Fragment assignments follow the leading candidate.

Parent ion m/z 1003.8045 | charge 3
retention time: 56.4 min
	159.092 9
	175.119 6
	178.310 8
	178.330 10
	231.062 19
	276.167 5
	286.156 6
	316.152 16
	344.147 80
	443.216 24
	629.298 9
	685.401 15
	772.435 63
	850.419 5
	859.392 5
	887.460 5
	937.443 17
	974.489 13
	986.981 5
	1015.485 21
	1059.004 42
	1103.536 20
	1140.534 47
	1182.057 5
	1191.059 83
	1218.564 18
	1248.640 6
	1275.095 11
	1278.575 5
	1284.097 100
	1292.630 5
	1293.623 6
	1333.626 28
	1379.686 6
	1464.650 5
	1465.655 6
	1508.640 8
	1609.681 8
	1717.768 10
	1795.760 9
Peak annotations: 175.119 is y(1) | 276.167 is y(2) | 685.401 is y(6) | 772.435 is y(7) | 887.460 is y(8) | 974.489 is y(9) | 1103.536 is y(10) | 1218.564 is y(11) | 1717.768 is y(15) | 859.392 is y(15)++ | 937.443 is y(16)++ | 986.981 is y(17)++ | 1015.485 is y(18)++ | 1059.004 is y(19)++ | 1140.534 is y(20)++ | 1191.059 is y(21)++ | 1284.097 is y(22)++ | 1333.626 is y(23)++ | 231.062 is b(2) | 344.147 is b(3) | 443.216 is b(4) | 629.298 is b(5) | 1292.630 is b(11) | 1182.057 is y(21)-H2O++ | 1275.095 is y(22)-H2O++ | 316.152 is a(3) | 286.156 is internal-VW | 159.092 is Imm-W | 1293.623 is b(11) M+1
Putative peptide: DDIVWTYSGVRPLC[Propionamide]DDESDSPQAITR, 99%
Modified residues: propionamide on C14; Chemical formula: C128H197N35O47S; Mass error: +3.2 ppm; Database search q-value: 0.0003; Precursor neutral mass: 3008.392 Da; Order not shown by the fragments: P12-D15, P21-I24

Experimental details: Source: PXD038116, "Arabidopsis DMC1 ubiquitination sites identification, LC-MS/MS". Protease for the digest: trypsin. The experiment used Orbitrap Fusion Lumos as its mass spectrometer.